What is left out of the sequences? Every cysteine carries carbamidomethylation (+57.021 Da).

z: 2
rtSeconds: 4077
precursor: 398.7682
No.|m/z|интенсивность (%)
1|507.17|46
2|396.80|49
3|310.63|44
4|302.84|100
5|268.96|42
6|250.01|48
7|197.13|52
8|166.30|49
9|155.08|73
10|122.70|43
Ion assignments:
  197.13 b2
Best hit: VPIVLQK (60%)

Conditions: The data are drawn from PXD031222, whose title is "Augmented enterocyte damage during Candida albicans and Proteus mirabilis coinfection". The study covers Candida albicans and Proteus mirabilis HI4320. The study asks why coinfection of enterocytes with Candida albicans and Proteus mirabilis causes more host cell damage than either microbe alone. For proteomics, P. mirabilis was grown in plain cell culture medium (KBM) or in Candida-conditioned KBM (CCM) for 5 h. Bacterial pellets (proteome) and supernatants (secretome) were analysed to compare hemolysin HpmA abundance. Experimental condition: strain: HI4320; medium: KBM cell culture medium; treatment: none (unconditioned medium); time: 5 h. enzyme=trypsin. Spectra from Q Exactive HF.